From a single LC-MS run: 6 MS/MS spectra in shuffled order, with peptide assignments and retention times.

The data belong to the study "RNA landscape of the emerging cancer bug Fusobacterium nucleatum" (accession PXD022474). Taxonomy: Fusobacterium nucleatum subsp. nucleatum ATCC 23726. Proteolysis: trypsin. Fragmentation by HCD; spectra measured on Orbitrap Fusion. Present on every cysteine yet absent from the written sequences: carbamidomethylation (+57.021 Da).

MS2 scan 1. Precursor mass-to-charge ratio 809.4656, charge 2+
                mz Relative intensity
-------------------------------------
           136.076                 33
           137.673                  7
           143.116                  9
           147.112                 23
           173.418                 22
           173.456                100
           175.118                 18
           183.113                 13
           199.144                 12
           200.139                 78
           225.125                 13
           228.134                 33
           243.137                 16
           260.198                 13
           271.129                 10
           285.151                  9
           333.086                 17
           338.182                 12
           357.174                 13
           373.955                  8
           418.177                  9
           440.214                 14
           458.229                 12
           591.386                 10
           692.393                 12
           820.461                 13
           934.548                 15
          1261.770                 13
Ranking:
1. NIETLINKGFDIIK (99%)
Ions assigned:
147.112  y1
200.139  a2
228.134  b2
260.198  y2
357.174  b3
440.214  b4-H2O
458.229  b4
692.393  y6
934.548  y8
1261.770  y11
Elution time: 34.4 minutes

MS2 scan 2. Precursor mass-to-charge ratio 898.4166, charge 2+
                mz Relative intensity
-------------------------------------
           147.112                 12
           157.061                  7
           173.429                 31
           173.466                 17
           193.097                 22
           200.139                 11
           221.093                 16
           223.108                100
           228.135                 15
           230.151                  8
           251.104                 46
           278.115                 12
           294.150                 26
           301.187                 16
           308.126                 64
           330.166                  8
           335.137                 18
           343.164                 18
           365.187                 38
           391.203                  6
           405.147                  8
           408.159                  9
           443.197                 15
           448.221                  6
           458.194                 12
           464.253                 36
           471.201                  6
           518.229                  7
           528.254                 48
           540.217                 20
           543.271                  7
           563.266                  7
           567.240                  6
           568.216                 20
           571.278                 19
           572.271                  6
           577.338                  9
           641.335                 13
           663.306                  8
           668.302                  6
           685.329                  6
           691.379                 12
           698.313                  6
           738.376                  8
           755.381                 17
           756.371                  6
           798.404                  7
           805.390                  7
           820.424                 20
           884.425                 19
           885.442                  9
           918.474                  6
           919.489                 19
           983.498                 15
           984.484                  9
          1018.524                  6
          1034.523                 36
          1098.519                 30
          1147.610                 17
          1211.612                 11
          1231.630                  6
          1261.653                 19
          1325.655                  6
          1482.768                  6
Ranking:
1. SYGYNLDVENIYAM[+15.9949]K (99%)
Ions assigned:
147.112  y1
193.097  internal YG-CO
200.139  internal NL-CO
221.093  internal YG
223.108  a2
228.135  internal NL
230.151  y2-CH4SO
251.104  b2
278.115  internal YN
294.150  y2
301.187  y3-CH4SO
308.126  b3
335.137  internal GYN
343.164  internal NLD
365.187  y3
448.221  internal GYNL
458.194  internal DVEN
464.253  y4-CH4SO
528.254  y4
568.216  b5-NH3
577.338  y5-CH4SO
641.335  y5
691.379  y6-CH4SO
698.313  b6
755.381  y6
820.424  y7-CH4SO
884.425  y7
919.489  y8-CH4SO
983.498  y8
1034.523  y9-CH4SO
1098.519  y9
1147.610  y10-CH4SO
1211.612  y10
1261.653  y11-CH4SO
1325.655  y11
Elution time: 30.0 minutes

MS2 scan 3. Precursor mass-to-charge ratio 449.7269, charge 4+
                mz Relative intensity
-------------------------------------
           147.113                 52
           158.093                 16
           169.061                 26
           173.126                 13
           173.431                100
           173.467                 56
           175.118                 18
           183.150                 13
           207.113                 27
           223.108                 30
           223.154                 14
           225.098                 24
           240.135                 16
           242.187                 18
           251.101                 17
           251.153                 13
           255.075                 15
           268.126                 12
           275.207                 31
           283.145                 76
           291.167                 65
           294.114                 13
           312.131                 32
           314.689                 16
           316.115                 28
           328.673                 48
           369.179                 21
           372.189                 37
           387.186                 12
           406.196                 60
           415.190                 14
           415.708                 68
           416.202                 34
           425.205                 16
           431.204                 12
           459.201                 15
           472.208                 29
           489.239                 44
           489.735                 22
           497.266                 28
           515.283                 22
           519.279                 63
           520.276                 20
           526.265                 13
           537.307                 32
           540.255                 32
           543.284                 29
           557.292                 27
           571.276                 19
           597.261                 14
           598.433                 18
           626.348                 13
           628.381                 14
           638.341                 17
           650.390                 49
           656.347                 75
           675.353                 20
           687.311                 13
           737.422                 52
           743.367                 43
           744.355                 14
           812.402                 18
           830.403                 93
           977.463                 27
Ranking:
1. IKEEGVYFSSHIDGSK (99%)
Ions assigned:
147.113  y1
242.187  b2
291.167  y3
312.131  internal SSH
316.115  internal EEG
328.673  y6^2
369.179  internal KEE-H2O
372.189  y7^2
387.186  internal KEE
406.196  y4
415.708  y8^2
459.201  internal FSSH
489.239  y9^2
519.279  y5
557.292  b5
656.347  y6
743.367  y7
744.355  b13-H2O^2
812.402  y8-H2O
830.403  y8
977.463  y9
Elution time: 23.3 minutes

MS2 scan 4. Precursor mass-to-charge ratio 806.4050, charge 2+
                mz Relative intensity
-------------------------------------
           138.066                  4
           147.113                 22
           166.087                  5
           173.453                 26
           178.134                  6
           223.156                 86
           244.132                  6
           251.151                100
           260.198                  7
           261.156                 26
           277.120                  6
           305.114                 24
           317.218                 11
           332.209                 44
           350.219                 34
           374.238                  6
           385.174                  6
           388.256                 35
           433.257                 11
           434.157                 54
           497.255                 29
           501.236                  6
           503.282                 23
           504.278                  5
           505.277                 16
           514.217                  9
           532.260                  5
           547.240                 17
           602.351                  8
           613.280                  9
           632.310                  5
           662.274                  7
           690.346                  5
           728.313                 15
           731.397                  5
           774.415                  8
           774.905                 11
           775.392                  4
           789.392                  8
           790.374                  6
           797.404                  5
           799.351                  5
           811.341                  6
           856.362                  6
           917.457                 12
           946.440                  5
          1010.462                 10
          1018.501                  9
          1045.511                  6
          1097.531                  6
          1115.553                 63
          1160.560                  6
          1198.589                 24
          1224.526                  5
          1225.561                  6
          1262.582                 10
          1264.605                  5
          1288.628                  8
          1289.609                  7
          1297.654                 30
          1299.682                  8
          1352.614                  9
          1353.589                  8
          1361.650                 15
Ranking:
1. HLVM[+15.9949]PTGEEVDAGIK (99%)
Ions assigned:
147.113  y1
223.156  a2
251.151  b2
260.198  y2
317.218  y3
332.209  b3-H2O
350.219  b3
385.174  internal PTGE
388.256  y4
433.257  b4-CH4SO
497.255  b4
501.236  y10-NH3^2
503.282  y5
514.217  internal PTGEE
602.351  y6
613.280  internal PTGEEV
731.397  y7
797.404  precursor-H2O^2
917.457  y9
1010.462  b9
1018.501  y10
1115.553  y11
1160.560  b11-CH4SO
1198.589  y12-CH4SO
1262.582  y12
1352.614  b13
1361.650  y13
Elution time: 22.9 minutes

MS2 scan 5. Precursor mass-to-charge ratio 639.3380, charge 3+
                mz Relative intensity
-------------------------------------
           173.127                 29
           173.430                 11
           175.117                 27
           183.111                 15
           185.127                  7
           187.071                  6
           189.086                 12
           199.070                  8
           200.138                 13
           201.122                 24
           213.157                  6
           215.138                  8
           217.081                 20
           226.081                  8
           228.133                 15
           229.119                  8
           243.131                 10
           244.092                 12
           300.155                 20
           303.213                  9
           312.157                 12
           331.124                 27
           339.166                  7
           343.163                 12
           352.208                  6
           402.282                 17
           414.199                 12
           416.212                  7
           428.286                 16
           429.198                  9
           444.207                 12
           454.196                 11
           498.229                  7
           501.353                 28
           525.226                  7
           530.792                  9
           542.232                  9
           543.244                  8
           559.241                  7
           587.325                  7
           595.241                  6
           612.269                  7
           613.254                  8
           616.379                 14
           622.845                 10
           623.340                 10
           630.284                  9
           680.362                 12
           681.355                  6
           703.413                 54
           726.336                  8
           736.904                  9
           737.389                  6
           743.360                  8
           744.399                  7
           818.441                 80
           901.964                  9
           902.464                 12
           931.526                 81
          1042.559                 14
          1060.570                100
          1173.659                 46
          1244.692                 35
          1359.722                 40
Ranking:
1. ISENLDALELDSDVVKR (99%)
Ions assigned:
173.127  a2
175.117  y1
183.111  b2-H2O
185.127  internal AL
187.071  internal DA
189.086  internal SE-CO
200.138  internal NL-CO
201.122  b2
217.081  internal SE
228.133  internal NL
229.119  internal LD
244.092  internal EN
300.155  internal LDA
303.213  y2
312.157  b3-H2O
331.124  internal SEN
343.163  internal NLD
352.208  y6^2
402.282  y3
414.199  internal NLDA
429.198  internal DALE
444.207  b4
501.353  y4
530.792  y9^2
587.325  y10^2
616.379  y5
622.845  y11^2
680.362  y12^2
703.413  y6
726.336  b7-NH3
736.904  y13^2
743.360  b7
818.441  y7
901.964  y16^2
902.464  y16^2+i
931.526  y8
1042.559  y9-H2O
1060.570  y9
1173.659  y10
1244.692  y11
1359.722  y12
Elution time: 29.0 minutes

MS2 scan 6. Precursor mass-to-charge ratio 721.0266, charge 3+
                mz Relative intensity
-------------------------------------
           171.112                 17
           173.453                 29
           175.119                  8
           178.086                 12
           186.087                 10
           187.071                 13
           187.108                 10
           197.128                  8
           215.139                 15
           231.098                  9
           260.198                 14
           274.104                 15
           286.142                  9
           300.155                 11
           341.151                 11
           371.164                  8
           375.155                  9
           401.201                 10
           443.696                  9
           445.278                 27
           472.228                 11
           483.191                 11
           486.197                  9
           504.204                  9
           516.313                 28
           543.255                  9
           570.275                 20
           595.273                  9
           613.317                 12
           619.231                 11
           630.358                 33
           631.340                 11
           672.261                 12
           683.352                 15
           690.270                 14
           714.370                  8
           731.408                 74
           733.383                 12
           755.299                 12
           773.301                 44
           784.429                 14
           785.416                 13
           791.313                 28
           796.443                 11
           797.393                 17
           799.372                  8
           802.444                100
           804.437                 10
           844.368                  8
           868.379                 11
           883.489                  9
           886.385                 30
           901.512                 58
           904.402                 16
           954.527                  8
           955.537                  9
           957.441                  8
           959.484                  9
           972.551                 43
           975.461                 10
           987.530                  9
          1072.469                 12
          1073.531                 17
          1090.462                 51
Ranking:
1. SGETEDATIADVAVATNAGQIK (99%)
Ions assigned:
171.112  internal VA
186.087  internal NA
187.071  internal GE
197.128  internal TI-H2O
215.139  internal TI
231.098  internal ET
260.198  y2
274.104  b3
286.142  internal ADV
300.155  internal IAD
375.155  b4
445.278  y4
516.313  y5
619.231  b6
630.358  y6
690.270  b7
714.370  y7-NH3
731.408  y7
773.301  b8-H2O
784.429  y8-H2O
785.416  y8-NH3
791.313  b8
802.444  y8
883.489  y9-H2O
886.385  b9-H2O
901.512  y9
904.402  b9
954.527  y10-H2O
955.537  y10-NH3
972.551  y10
1090.462  b11
Elution time: 29.4 minutes